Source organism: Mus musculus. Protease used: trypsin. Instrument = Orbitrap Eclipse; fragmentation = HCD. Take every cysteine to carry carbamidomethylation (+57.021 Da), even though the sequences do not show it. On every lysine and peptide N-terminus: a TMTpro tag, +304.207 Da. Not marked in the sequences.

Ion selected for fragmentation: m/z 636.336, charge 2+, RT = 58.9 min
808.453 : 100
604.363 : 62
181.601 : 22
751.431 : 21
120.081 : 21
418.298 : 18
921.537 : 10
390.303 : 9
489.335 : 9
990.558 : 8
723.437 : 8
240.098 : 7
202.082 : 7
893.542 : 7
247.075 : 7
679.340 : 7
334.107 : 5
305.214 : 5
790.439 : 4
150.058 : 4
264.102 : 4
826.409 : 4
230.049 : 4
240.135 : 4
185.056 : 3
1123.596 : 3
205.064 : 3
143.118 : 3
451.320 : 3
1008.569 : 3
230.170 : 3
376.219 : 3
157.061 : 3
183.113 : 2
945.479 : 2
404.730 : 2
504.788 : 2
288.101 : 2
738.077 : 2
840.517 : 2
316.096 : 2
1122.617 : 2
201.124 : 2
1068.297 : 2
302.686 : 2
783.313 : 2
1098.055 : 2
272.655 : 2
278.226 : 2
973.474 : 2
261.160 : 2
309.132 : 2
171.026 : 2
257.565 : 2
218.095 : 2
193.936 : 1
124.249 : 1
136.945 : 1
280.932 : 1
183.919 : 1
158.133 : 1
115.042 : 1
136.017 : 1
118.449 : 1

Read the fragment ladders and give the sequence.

Precursor m/z 636.336, charge 2+, neutral mass 1270.657 Da.

Series: b; read from: N-terminus; start: a proton (1.007):
b1 418.298: +417.291 = L/I with the terminal +304.21
b2 489.335: +71.037 = A
b3 604.363: +115.028 = D
b4 751.431: +147.068 = F
b5 808.453: +57.022 = G
b6 921.537: +113.084 = L/I
b7 1008.569: +87.032 = S
b8 1122.617: +114.048 = N
Gap from the last b ion to MH+ - H2O: 131.04 = M

With a calculated mass of 1270.655 Da, IADFGLSNM is the matched peptide. The masses do not tell L from I, so that choice is not read from the ladders.

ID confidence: firm, 99%
Peak assignments:
mz,ion
150.058,y1
264.102,y2
418.298,b1
489.335,b2
604.363,b3
751.431,b4
808.453,b5
921.537,b6
1008.569,b7
1122.617,b8
247.075,y2-NH3
334.107,y3-NH3
790.439,b5-H2O
990.558,b7-H2O
390.303,a1
723.437,a4
893.542,a6
183.113,int LS-H2O
201.124,int LS
202.082,int SN
120.081,immonium F
305.214,tag ion